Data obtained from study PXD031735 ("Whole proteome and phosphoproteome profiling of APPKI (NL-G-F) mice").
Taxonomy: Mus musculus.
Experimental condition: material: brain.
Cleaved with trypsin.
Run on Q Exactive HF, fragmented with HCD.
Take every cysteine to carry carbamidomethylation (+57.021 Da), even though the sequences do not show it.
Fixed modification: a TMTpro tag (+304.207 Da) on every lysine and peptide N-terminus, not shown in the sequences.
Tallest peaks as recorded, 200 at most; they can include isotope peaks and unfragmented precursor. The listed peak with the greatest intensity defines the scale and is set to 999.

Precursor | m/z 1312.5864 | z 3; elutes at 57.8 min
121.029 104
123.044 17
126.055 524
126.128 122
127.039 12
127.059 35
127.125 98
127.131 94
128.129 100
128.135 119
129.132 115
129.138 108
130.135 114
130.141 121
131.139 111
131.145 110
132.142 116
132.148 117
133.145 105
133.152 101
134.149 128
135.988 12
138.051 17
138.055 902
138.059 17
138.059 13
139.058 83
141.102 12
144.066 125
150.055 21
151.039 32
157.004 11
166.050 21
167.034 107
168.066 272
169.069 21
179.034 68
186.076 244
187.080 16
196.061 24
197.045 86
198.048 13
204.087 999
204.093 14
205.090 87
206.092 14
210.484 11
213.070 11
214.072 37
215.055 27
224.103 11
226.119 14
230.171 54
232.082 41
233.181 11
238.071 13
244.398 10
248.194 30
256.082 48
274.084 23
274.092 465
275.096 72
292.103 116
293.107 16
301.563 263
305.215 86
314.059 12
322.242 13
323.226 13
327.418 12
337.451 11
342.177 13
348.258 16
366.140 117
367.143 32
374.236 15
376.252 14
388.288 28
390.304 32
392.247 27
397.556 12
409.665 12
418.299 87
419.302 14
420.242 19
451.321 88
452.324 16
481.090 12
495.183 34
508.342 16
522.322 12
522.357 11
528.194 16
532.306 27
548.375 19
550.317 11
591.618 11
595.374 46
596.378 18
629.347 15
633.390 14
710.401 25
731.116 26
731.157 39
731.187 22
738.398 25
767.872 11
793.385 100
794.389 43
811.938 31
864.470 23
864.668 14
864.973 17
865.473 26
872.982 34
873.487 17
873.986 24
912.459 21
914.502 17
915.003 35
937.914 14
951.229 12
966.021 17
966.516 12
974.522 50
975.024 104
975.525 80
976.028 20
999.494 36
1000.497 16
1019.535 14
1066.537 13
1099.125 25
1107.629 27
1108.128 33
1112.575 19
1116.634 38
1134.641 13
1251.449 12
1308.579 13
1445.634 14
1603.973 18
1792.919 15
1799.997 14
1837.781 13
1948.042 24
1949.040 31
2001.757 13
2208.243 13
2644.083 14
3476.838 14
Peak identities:
| m/z | ion |
|---|---|
| 451.321 | y1 |
| 508.342 | y2 |
| 595.374 | y3 |
| 710.401 | y4 |
| 912.459 | y6 |
| 999.494 | y7 |
| 1112.575 | y8 |
| 418.299 | b1 |
| 633.390 | b3 |
| 390.304 | a1 |
| 138.055 | HexNAc fragment oxonium |
| 144.066 | HexNAc fragment oxonium |
| 168.066 | HexNAc-2H2O oxonium |
| 186.076 | HexNAc-H2O oxonium |
| 204.087 | HexNAc oxonium |
| 366.140 | HexHexNAc oxonium |
| 528.194 | Hex2HexNAc oxonium |
| 872.982 | Y0 2+ |
| 974.522 | Y1 2+ |
| 1948.042 | Y1 |
| 305.215 | tag ion |
| 126.128 | tag reporter |
| 127.125 | tag reporter |
| 127.131 | tag reporter |
| 128.129 | tag reporter |
| 128.135 | tag reporter |
| 129.132 | tag reporter |
| 129.138 | tag reporter |
| 130.135 | tag reporter |
| 130.141 | tag reporter |
| 131.139 | tag reporter |
| 131.145 | tag reporter |
| 132.142 | tag reporter |
| 132.148 | tag reporter |
| 133.145 | tag reporter |
| 133.152 | tag reporter |
| 134.149 | tag reporter |
| 139.058 | HexNAc fragment oxonium 13C |
| 169.069 | HexNAc-2H2O oxonium 13C |
| 187.080 | HexNAc-H2O oxonium 13C |
| 205.090 | HexNAc oxonium 13C |
| 206.092 | HexNAc oxonium 13C2 |
| 367.143 | HexHexNAc oxonium 13C |
| 419.302 | b1 13C |
| 452.324 | y1 13C |
| 596.378 | y3 13C |
| 873.487 | Y0 2+ 13C |
| 873.986 | Y0 2+ 13C2 |
| 975.024 | Y1 2+ 13C |
| 975.525 | Y1 2+ 13C2 |
| 976.028 | Y1 2+ 13C3 |
| 1000.497 | y7 13C |
| 1949.040 | Y1 13C |
Possible peptides:
1) ITNISSDDSGK, glycosylated (about 2191 Da of glycan, composition uncertain) (prob. 90%)
Neutral mass: 3934.737 Da